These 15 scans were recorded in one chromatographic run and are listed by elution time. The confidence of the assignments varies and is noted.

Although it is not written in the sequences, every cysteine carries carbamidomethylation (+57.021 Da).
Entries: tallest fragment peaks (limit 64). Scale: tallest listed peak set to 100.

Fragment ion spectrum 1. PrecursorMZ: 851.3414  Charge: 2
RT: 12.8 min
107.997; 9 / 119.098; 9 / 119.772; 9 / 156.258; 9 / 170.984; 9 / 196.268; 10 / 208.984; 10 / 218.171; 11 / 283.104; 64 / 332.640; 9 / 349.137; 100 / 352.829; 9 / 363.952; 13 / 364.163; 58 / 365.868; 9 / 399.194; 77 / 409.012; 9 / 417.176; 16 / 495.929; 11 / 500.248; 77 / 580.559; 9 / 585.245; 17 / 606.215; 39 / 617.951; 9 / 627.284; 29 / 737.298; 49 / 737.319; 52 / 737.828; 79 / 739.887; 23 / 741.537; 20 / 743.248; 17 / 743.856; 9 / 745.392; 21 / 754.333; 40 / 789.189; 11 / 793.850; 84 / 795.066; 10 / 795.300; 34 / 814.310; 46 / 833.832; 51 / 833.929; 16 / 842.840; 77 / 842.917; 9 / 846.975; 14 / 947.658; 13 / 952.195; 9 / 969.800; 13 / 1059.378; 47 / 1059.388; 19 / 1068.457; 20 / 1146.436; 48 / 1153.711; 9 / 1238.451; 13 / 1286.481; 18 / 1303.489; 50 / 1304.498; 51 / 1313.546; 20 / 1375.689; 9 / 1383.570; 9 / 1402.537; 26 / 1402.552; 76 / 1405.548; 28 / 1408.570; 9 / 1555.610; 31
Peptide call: NNAVTGSEDAHTDY[Phospho]K - good
Molecular formula: C66H101N20O31P
Taxon: Homo sapiens
Precursor neutral mass: 1700.668 Da
Order not fixed by the main ion series: G6-D9, A10-H11, T12-K15
Fragment ions:
| m/z | ion |
|---|---|
| 399.19 | b4 |
| 500.25 | b5 |
| 842.84 | parent-NH3 2+ |
| 1402.55 | y12 |
| 283.10 | b3-NH3 |
| 1304.50 | y11 isotope |
| 1303.49 | y11 |
| 737.30 | y13 2+ |
| 814.31 | y6 |
| 606.22 | y4 |
| 627.28 | b7-NH3 |
| 1286.48 | y11-NH3 |

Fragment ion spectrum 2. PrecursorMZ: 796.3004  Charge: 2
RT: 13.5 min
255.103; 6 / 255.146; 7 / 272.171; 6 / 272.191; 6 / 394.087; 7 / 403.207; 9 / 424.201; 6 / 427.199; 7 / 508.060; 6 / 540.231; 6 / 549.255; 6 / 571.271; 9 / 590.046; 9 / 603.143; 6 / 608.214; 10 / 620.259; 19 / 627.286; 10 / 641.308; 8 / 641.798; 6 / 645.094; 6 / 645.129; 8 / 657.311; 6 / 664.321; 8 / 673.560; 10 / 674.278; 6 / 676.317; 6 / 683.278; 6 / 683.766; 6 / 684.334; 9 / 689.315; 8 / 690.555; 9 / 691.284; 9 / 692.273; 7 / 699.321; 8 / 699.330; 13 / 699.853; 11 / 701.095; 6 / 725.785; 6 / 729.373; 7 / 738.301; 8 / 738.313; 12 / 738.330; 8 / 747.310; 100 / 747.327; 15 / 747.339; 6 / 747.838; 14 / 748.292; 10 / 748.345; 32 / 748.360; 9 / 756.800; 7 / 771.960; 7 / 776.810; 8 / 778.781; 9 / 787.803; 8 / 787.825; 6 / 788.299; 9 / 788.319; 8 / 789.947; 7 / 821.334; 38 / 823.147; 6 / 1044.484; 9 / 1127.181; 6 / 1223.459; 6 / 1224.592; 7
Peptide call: AGGS[Phospho]PASYHGSTS[Phospho]PR - tentative; alternatively AGGS[Phospho]PASYHGS[Phospho]TSPR - speculative
Precursor neutral mass: 1590.586 Da
Fragment ions, taking the likeliest candidate:
| m/z | ion |
|---|---|
| 747.31 | parent-H3PO4 2+ |
| 821.33 | y7 |
| 620.26 | y11 2+ |
| 608.21 | b7 |
| 571.27 | y11-H3PO4 2+ |
| 1044.48 | y10-H3PO4 |
| 255.15 | y2-NH3 |
| 683.28 | y13-H3PO4 2+ |
| 272.17 | y2 |

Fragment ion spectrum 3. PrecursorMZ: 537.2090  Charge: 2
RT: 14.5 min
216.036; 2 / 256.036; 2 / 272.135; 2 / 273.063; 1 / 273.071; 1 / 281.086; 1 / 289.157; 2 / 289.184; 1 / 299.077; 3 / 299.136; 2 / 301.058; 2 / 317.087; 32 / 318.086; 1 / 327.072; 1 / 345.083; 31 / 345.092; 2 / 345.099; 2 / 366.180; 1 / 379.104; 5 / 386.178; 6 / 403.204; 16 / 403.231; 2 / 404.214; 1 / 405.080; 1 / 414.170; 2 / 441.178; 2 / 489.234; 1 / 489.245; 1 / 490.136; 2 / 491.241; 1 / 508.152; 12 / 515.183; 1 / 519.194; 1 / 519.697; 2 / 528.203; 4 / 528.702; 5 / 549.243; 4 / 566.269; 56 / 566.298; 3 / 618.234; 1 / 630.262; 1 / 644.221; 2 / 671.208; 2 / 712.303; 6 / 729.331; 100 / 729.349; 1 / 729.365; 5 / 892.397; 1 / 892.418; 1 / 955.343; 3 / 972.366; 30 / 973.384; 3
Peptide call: TY[Phospho]YYNNR - firm
Molecular formula: C45H61N12O17P
Taxon: Homo sapiens
Precursor neutral mass: 1072.403 Da
Order not fixed by the main ion series: N6-R7
Fragment ions:
| m/z | ion |
|---|---|
| 729.33 | y5 |
| 566.27 | y4 |
| 317.09 | a2 |
| 345.08 | b2 |
| 972.37 | y6 |
| 403.20 | y3 |
| 508.15 | b3 |
| 712.30 | y5-NH3 |
| 386.18 | y3-NH3 |
| 528.70 | parent-NH3 2+ |
| 549.24 | y4-NH3 |
| 528.20 | parent-H2O 2+ |
| 955.34 | y6-NH3 |
| 490.14 | b3-H2O |
| 671.21 | b4 |
| 272.14 | y2-NH3 |
| 441.18 | internal YYN |
| 289.16 | y2 |
| 327.07 | b2-H2O |

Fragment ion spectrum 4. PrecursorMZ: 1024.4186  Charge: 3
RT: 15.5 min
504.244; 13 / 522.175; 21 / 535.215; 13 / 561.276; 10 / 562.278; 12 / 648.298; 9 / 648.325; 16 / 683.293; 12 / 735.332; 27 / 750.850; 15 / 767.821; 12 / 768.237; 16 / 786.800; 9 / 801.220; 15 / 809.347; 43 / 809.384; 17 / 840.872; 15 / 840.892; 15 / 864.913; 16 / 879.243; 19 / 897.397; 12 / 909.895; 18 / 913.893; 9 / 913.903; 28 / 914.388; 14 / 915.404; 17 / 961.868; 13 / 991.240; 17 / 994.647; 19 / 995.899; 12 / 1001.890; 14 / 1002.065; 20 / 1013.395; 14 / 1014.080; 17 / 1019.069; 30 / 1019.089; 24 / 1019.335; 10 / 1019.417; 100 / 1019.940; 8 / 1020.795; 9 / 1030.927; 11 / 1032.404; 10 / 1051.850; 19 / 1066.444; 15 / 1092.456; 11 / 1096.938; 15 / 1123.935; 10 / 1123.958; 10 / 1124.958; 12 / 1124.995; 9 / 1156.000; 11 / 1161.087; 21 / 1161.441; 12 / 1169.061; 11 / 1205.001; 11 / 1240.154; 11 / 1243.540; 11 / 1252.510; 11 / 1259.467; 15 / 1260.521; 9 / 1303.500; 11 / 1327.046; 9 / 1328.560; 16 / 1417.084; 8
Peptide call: QSSYSQQPY[Phospho]NNQGQQQNM[Oxidation]ESSGSQGGR - speculative; alternatively QSSYS[Phospho]QQPYNNQGQQQNM[Oxidation]ESSGSQGGR - speculative; alternatively QSSY[Phospho]SQQPYNNQGQQQNM[Oxidation]ESSGSQGGR - speculative
Precursor neutral mass: 3070.234 Da
Fragment ions, taking the likeliest candidate:
| m/z | ion |
|---|---|
| 809.35 | b7 |
| 735.33 | y8 |
| 504.24 | y5 |
| 535.22 | b5-H2O |
| 1303.50 | y23 2+ |
| 561.28 | y6 |
| 648.30 | y7 |

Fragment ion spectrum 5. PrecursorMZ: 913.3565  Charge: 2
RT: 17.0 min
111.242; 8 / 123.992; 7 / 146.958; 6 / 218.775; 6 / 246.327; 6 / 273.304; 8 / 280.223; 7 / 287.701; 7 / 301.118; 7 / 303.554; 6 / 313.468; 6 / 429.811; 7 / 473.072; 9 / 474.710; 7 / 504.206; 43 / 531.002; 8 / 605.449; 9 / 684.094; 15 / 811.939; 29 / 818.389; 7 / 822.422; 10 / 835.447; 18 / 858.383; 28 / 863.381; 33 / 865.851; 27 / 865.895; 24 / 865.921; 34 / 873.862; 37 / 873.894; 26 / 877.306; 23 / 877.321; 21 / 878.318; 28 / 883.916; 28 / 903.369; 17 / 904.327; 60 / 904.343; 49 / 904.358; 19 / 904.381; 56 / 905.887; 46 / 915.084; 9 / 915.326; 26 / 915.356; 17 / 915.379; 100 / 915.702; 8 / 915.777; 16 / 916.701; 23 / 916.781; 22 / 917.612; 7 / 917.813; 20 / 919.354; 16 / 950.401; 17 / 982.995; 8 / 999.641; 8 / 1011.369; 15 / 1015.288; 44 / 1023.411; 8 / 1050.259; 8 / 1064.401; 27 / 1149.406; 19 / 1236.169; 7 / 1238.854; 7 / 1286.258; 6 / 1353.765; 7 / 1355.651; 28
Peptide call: STWEEEDSGYGSS[Phospho]RR - speculative; alternatively STWEEEDSGYGS[Phospho]SRR - speculative; alternatively STWEEEDSGY[Phospho]GSSRR - speculative
Precursor neutral mass: 1824.698 Da
Fragment ions, taking the likeliest candidate:
| m/z | ion |
|---|---|
| 904.34 | parent-H2O 2+ |
| 504.21 | b4 |
| 1064.40 | y9 |
| 877.32 | b7 |

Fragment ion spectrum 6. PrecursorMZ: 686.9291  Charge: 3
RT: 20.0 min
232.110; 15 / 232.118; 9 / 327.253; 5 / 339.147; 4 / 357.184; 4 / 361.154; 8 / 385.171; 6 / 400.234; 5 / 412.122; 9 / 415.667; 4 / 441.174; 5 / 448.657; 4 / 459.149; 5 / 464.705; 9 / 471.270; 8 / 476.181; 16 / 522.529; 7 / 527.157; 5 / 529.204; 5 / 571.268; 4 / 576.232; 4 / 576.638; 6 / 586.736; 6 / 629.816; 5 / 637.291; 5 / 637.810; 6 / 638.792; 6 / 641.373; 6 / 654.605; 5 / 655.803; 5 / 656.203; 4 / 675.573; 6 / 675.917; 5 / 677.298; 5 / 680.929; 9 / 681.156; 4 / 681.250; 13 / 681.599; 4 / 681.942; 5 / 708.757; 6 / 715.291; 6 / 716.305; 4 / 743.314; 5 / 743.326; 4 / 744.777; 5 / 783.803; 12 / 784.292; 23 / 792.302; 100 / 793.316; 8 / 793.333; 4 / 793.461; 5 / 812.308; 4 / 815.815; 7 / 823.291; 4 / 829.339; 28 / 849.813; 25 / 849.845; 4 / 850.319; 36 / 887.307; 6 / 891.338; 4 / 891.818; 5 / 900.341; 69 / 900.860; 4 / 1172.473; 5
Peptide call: CVTDPAY[Phospho]EDVNNCHER - good
Molecular formula: C79H120N25O34PS2
Taxon: Homo sapiens
Precursor neutral mass: 2057.765 Da
Order not fixed by the main ion series: C1-V2, P5-Y7, E8-D9, N12-R16
Fragment ions:
| m/z | ion |
|---|---|
| 792.30 | y12 2+ |
| 900.34 | y14 2+ |
| 850.32 | y13 2+ isotope |
| 829.34 | y6 |
| 849.81 | y13 2+ |
| 476.18 | b4 |
| 232.11 | a2 |
| 681.25 | parent-NH3 3+ |
| 680.93 | parent-H2O 3+ |
| 464.71 | y7 2+ |
| 361.15 | b3 |
| 715.29 | y5 |
| 385.17 | internal TDPA |
| 887.31 | b7 |
| 586.74 | y9 2+ |
| 891.82 | y14-NH3 2+ |
| 1172.47 | y9 |
| 527.16 | internal DPAY[Phospho] |
| 891.34 | y14-H2O 2+ |
| 812.31 | y6-NH3 |

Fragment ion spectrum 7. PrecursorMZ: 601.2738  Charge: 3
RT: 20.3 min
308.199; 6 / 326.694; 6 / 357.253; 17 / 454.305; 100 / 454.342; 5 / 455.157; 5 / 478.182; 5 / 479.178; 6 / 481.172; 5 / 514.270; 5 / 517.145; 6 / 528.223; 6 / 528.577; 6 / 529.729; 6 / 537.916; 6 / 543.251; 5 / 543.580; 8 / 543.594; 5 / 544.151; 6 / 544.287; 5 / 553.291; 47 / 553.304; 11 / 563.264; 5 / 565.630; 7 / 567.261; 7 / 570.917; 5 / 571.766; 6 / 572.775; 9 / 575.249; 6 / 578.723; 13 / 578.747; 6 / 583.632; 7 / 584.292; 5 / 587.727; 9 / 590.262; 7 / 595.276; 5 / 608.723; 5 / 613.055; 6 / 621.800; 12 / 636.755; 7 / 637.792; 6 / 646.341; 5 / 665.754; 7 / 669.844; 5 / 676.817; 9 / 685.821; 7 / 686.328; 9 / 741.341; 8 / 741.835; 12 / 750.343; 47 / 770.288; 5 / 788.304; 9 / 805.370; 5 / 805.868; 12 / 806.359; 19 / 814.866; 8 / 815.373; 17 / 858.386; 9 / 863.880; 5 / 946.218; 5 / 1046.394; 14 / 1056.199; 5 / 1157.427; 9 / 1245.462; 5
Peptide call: SSQEEVRSY[Phospho]SDPPLK - fair; alternatively SSQEEVRSYS[Phospho]DPPLK - speculative
Taxon: Homo sapiens
Precursor neutral mass: 1800.800 Da
Fragment ions, taking the likeliest candidate:
| m/z | ion |
|---|---|
| 454.31 | y4 |
| 750.34 | y12 2+ |
| 357.25 | y3 |
| 741.84 | y12-NH3 2+ |
| 676.82 | y11-H2O 2+ |
| 686.33 | y11 2+ isotope |
| 741.34 | y12-H2O 2+ |
| 685.82 | y11 2+ |
| 665.75 | b11-H2O 2+ |
| 571.77 | y9 2+ |
| 308.20 | internal PPL |
| 543.25 | y13 3+ |
| 805.37 | y13-H2O 2+ |

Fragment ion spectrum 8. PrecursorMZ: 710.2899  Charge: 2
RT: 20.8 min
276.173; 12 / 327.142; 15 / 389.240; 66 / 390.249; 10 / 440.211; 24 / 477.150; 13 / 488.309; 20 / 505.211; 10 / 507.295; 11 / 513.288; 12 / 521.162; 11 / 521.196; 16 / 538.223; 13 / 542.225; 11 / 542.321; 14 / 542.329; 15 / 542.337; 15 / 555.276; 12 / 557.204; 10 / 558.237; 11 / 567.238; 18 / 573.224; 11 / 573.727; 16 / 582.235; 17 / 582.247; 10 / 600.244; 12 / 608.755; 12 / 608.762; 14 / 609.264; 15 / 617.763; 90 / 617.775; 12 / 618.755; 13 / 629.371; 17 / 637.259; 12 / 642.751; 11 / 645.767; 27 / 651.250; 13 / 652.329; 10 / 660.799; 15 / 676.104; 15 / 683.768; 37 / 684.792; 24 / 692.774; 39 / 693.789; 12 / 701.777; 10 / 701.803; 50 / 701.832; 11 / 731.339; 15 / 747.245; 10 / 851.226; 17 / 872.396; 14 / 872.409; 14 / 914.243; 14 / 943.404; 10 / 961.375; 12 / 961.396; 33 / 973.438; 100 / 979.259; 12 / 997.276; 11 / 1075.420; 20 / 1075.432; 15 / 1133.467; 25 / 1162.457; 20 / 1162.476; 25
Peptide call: EQSNDDY[Phospho]VLEK - firm
Molecular formula: C56H87N14O27P
Taxon: Homo sapiens
Precursor neutral mass: 1418.565 Da
Order not fixed by the main ion series: L9-K11
Fragment ions:
| m/z | ion |
|---|---|
| 389.24 | y3 |
| 961.40 | y7 |
| 645.77 | y10 2+ |
| 1162.46 | y9 |
| 488.31 | y4 |
| 731.34 | y5 |
| 1075.43 | y8 |
| 538.22 | y8 2+ |
| 637.26 | y10-NH3 2+ |
| 573.22 | y9-NH3 2+ |
| 701.78 | parent-NH3 2+ |

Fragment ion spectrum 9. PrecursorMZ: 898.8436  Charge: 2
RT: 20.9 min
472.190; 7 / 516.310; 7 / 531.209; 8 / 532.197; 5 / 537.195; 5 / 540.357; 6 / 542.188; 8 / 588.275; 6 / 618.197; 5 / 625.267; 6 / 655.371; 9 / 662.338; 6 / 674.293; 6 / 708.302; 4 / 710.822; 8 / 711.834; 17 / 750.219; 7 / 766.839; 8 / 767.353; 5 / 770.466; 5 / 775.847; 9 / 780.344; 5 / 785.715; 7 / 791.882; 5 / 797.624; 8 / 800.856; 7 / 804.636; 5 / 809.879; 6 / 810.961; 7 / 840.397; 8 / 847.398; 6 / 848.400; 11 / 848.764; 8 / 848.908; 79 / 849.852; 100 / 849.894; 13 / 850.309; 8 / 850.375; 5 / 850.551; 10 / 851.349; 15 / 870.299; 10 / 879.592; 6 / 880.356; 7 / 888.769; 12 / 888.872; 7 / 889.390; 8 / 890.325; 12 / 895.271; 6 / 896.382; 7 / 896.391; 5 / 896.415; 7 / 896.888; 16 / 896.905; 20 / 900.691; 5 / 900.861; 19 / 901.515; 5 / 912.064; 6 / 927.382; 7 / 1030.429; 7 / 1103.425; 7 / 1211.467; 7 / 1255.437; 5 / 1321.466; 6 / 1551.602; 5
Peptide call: SESARGS[Phospho]DS[Phospho]EDEVLR - speculative; alternatively S[Phospho]ESARGSDS[Phospho]EDEVLR - speculative; alternatively SES[Phospho]ARGSDS[Phospho]EDEVLR - speculative
Precursor neutral mass: 1795.673 Da
Fragment ions, taking the likeliest candidate:
| m/z | ion |
|---|---|
| 849.85 | parent-H3PO4 2+ |
| 890.33 | parent-NH3 2+ |
| 870.30 | b8 |
| 927.38 | y7 |
| 516.31 | y4 |
| 588.28 | b6 |

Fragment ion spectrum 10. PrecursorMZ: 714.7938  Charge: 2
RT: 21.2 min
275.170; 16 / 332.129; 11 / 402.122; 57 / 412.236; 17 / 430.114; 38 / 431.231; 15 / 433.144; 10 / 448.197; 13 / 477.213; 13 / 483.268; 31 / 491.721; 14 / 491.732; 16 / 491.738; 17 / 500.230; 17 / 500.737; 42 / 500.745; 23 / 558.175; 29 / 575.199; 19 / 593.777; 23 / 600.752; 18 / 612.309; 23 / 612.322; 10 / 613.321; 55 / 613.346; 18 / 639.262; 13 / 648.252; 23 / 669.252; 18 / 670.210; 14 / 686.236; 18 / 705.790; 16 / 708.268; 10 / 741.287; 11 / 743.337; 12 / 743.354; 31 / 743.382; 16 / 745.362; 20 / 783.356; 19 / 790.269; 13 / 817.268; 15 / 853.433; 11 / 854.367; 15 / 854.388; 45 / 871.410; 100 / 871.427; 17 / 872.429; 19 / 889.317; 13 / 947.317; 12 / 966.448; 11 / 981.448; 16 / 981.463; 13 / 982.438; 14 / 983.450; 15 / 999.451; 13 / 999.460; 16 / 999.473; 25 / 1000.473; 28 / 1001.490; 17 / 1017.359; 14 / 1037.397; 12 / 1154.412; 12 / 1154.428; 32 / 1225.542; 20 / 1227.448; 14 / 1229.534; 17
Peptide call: Y[Phospho]WQQMEAHAGK - firm
Molecular formula: C60H86N17O20PS
Taxon: Homo sapiens
Precursor neutral mass: 1427.573 Da
Order not fixed by the main ion series: Y1-W2, A9-K11
Fragment ions:
| m/z | ion |
|---|---|
| 871.41 | y8 |
| 402.12 | a2 |
| 854.39 | y8-NH3 |
| 430.11 | b2 |
| 483.27 | y5 |
| 743.35 | y7 |
| 558.18 | b3 |
| 1000.47 | y9 isotope |
| 999.47 | y9 |
| 612.31 | y6 |
| 686.24 | b4 |
| 412.24 | y4 |
| 500.23 | y9 2+ |
| 705.79 | parent-H2O 2+ |
| 275.17 | y3 |
| 817.27 | b5 |
| 983.45 | y9-NH3 isotope |
| 982.44 | y9-NH3 |
| 1017.36 | b7 |
| 491.72 | y9-NH3 2+ |
| 981.46 | y9-H2O |
| 1154.41 | b8 |
| 332.13 | internal MEA |

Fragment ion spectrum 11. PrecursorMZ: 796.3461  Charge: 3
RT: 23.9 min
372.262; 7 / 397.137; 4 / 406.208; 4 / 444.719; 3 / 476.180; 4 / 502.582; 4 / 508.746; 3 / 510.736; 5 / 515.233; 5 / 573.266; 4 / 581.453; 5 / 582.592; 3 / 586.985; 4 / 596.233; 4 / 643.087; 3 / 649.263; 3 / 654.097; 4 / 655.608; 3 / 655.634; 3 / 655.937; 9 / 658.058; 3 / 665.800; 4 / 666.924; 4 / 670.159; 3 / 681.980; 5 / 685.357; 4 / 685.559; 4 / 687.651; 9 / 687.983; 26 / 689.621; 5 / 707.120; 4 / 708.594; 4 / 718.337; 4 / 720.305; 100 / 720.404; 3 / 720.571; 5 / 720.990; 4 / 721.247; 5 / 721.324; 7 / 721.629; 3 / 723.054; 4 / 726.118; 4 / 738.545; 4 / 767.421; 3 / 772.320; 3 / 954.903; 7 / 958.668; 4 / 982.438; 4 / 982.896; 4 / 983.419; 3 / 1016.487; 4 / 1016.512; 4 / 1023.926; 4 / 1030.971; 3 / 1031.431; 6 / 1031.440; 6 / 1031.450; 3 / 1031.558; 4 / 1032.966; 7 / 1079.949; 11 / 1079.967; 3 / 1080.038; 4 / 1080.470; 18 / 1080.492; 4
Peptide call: EVPPPPAEES[Phospho]EEEDDDGLPKK - good
Molecular formula: C98H152N23O44P
Taxon: Homo sapiens
Precursor neutral mass: 2386.016 Da
Order not fixed by the main ion series: E1-V2, P5-E11, E13-L18, P19-K21
Fragment ions:
| m/z | ion |
|---|---|
| 720.31 | y19 3+ |
| 1079.95 | y19 2+ |
| 372.26 | y3 |
| 1031.43 | y18 2+ |
| 573.27 | y10 2+ |
| 982.44 | y18-H3PO4 2+ |
| 1080.49 | y20-H3PO4 2+ |
| 1016.49 | y9 |
| 982.90 | y17 2+ |
| 1030.97 | y19-H3PO4 2+ |
| 508.75 | y9 2+ |

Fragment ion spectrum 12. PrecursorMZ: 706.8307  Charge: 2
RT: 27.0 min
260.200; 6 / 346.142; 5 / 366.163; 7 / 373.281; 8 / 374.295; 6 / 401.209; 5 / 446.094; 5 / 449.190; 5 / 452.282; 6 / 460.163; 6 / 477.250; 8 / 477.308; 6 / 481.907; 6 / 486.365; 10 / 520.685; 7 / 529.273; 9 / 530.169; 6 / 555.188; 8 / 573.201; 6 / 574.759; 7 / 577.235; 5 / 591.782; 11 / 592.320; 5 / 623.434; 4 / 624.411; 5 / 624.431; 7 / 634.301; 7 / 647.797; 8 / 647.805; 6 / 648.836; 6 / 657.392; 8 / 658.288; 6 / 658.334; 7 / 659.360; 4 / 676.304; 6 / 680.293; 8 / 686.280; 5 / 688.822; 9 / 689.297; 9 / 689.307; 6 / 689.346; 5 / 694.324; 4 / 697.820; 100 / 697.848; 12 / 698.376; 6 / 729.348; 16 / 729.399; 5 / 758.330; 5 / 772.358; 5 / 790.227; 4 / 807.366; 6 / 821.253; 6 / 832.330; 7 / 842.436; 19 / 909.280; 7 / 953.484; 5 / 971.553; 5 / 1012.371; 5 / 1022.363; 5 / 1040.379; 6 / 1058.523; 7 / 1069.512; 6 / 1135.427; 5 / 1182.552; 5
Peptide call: ETNDSY[Phospho]HIILK - firm
Molecular formula: C59H94N15O23P
Taxon: Homo sapiens
Precursor neutral mass: 1411.647 Da
Order not fixed by the main ion series: E1-T2, N3-D4, S5-Y6, L10-K11
Fragment ions:
| m/z | ion |
|---|---|
| 697.82 | parent-H2O 2+ |
| 591.78 | y9 2+ |
| 486.37 | y4 |
| 477.25 | y7 2+ |
| 373.28 | y3 |
| 909.28 | b7-H2O |
| 520.69 | b8 2+ |
| 530.17 | b5-NH3 |
| 1040.38 | b8 |
| 460.16 | b4 |
| 260.20 | y2 |
| 1012.37 | a8 |
| 446.09 | internal DSY[Phospho] |
| 1022.36 | b8-H2O |
| 1182.55 | y9 |
| 577.24 | b9 2+ |
| 953.48 | y7 |
| 1135.43 | b9-H2O |
| 790.23 | b6 |
| 623.43 | y5 |

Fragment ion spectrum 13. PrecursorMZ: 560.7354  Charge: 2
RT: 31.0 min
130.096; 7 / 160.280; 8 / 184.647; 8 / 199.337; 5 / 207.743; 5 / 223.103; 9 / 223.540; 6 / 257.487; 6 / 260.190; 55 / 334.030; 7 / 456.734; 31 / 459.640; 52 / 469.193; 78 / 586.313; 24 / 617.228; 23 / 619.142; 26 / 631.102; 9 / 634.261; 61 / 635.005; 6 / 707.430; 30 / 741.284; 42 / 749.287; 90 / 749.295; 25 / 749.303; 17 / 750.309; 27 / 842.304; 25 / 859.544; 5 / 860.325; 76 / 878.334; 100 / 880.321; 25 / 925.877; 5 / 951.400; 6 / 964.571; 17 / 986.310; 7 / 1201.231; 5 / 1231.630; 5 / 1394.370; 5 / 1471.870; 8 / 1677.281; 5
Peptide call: ELEDMY[Phospho]LK - good
Molecular formula: C46H74N9O19PS
Taxon: Homo sapiens
Precursor neutral mass: 1119.456 Da
Order not fixed by the main ion series: E1-L2, M5-K8
Fragment ions:
| m/z | ion |
|---|---|
| 878.33 | y6 |
| 469.19 | b4-H2O |
| 860.33 | y6-H2O |
| 634.26 | y4 |
| 619.14 | internal EDMY[Phospho] |
| 749.30 | y5 |

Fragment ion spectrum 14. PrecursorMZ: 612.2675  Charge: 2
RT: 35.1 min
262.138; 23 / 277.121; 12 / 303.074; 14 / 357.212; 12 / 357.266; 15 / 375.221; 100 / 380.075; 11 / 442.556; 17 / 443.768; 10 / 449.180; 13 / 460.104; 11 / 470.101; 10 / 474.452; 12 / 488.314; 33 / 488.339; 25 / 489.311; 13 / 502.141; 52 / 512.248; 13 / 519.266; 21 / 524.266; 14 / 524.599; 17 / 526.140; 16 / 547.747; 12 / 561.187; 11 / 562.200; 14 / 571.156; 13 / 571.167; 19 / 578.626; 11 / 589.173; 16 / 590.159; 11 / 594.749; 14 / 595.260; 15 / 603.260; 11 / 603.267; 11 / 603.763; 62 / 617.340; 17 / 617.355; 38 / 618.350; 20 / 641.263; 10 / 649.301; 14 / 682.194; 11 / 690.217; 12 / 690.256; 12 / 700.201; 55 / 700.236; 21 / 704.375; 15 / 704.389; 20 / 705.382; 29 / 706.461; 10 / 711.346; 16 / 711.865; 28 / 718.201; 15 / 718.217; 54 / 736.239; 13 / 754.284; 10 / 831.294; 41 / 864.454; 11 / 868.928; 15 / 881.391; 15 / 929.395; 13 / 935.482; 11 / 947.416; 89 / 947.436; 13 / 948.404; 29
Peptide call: EFY[Phospho]SEILDK - firm
Molecular formula: C53H79N10O21P
Taxon: Homo sapiens
Precursor neutral mass: 1222.520 Da
Order not fixed by the main ion series: D8-K9
Fragment ions:
| m/z | ion |
|---|---|
| 375.22 | y3 |
| 947.42 | y7 |
| 603.76 | parent-NH3 2+ |
| 718.22 | b5-H2O |
| 502.14 | b3-H2O |
| 831.29 | b6-H2O |
| 617.36 | y5 |
| 488.31 | y4 |
| 262.14 | y2 |
| 704.39 | y6 |
| 589.17 | b4-H2O |
| 929.40 | y7-H2O |
| 736.24 | b5 |
| 277.12 | b2 |
| 547.75 | y8 2+ |
| 357.21 | y3-H2O |
| 603.26 | parent-H2O 2+ |

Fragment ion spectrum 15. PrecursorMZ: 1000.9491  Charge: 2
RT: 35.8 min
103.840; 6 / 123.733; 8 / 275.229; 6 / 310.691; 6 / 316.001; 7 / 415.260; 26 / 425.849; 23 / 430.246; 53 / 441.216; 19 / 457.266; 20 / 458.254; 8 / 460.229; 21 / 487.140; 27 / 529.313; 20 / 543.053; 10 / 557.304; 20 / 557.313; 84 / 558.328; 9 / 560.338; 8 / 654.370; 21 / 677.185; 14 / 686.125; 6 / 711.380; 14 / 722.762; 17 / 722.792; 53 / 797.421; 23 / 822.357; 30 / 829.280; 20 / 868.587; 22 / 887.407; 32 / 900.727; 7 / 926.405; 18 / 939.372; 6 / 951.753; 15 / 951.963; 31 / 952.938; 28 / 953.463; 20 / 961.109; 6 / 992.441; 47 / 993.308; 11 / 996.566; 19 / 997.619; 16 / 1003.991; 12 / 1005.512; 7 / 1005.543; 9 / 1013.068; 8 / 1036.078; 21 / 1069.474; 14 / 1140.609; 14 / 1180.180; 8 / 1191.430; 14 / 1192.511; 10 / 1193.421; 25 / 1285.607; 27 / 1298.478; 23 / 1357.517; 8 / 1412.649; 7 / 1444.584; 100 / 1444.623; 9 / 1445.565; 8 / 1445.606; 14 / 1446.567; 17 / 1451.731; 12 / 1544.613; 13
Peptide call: QVMVVPVGPTCDEY[Phospho]AQK - good
Molecular formula: C83H134N21O30PS2
Taxon: Homo sapiens
Precursor neutral mass: 1999.884 Da
Order not fixed by the main ion series: Q1-V5, V7-G8, P9-E13, Y14-K17
Fragment ions:
| m/z | ion |
|---|---|
| 1444.58 | y12 |
| 557.31 | b5 |
| 722.79 | y12 2+ |
| 992.44 | parent-NH3 2+ |
| 951.96 | parent-H3PO4 2+ |
| 654.37 | b6 |
| 529.31 | a5 |
| 441.22 | b4-NH3 |
| 1191.43 | y9 |
| 1412.65 | b13 |

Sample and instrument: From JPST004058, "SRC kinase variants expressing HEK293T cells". Biological source: Homo sapiens. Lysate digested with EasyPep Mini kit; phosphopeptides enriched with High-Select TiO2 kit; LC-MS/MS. Experimental condition: strain: HEK293T; material: cell lysate; extract: TiO2 phosphopeptide enrichment. The protease used was trypsin.